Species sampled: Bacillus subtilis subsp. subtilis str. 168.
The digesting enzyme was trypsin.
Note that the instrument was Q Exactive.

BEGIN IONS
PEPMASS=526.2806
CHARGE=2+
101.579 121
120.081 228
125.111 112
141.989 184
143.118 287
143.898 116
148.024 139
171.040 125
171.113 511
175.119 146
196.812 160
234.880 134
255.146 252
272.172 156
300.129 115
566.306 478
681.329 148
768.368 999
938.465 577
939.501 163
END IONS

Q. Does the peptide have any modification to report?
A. No modifications to list.

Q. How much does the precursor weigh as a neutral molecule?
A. 1050.547 Da, found by subtracting 1.00728 from the m/z and multiplying the difference by 2.

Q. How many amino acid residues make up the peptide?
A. The peptide is 9 residues long.

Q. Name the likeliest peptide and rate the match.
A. LGLSDFFPR (confidence 99%)

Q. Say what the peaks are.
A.
| m/z | ion |
|---|---|
| 120.081 | F immonium |
| 143.118 | a2 |
| 171.113 | b2 |
| 175.119 | y1 |
| 255.146 | y2-NH3 |
| 272.172 | y2 |
| 566.306 | y4 |
| 681.329 | y5 |
| 768.368 | y6 |
| 938.465 | y8 |

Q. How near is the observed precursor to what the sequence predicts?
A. Expected m/z 526.2822; deviation -3.0 ppm.